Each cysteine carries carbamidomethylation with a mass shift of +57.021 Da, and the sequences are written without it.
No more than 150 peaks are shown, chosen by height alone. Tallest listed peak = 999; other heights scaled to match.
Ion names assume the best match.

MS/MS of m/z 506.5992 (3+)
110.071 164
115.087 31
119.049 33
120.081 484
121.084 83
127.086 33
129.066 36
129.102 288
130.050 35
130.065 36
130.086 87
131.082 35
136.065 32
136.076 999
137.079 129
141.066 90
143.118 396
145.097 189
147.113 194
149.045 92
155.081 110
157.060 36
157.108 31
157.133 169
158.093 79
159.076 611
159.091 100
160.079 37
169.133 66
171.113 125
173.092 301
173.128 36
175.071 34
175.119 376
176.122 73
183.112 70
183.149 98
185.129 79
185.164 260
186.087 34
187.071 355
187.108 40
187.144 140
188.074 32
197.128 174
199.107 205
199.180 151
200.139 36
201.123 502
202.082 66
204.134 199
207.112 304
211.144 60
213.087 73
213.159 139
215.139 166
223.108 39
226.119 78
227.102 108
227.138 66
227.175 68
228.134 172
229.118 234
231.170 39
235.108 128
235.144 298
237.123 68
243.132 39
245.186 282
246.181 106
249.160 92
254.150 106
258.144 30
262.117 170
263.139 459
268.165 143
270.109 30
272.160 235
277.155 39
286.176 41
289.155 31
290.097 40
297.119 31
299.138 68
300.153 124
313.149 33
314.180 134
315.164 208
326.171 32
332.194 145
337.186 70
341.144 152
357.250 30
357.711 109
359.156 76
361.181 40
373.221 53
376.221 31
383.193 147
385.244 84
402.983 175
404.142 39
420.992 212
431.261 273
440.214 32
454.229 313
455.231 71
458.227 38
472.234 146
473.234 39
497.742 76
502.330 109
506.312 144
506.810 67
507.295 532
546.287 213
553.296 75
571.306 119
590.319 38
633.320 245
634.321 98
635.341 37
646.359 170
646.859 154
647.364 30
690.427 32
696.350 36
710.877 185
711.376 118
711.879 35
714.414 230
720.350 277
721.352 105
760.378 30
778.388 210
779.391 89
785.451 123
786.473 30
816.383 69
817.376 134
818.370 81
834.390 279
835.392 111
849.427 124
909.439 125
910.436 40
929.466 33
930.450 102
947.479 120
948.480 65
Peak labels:
a_2 159.076
b_2 187.071
b_5-H2O 454.229
y_1-H2O 129.102
y_8 834.390
y_7 720.350
y_4 431.261
y_6 633.320
a_3 272.160
y_5 546.287
y_3-NH3 315.164
y_2 204.134
y_1 147.113
b_4-H2O 383.193
b_5 472.234
y_3 332.194
int(AIT-H2O) 268.165
y_3-H2O 314.180
y_8-NH3 817.376
b_3 300.153
y_9 947.479
b_6 571.306
y_8 iso1 835.392
y_7 iso1 721.352
y_9-NH3 930.450
y_6 iso1 634.321
y_1-NH3 130.086
int(ITAV) 385.244
b_6-H2O 553.296
b_5-H2O iso1 455.231
y_8-H2O 816.383
y_9 iso1 948.480
int(AIT) 286.176
y_2-NH3 187.108
int(SSD) 290.097
int(NSSD) 404.142
b_5 iso1 473.234
a_2 iso1 160.079
y_9-H2O 929.466
b_2 iso1 188.074
Match: DAITAVINSSDVQGK
Conf.: very strong
Next best: none
Molecular formula: C63H108N18O25
Bond coverage: 12 of 14
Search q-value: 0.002
Neutral mass: 1516.776 Da

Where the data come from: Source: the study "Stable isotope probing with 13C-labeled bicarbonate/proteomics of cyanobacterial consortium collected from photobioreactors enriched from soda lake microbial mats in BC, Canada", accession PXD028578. The sample: organism: cyanobacterial consortium (Candidatus Phormidium alkaliphilum with heterotrophic bacteria); material: cell pellet; treatment: 13C-bicarbonate (2% 13C); setting: stirred photobioreactor, 16:8 h light:dark. The sample was digested using trypsin. Instrument: Q Exactive; fragmentation: HCD.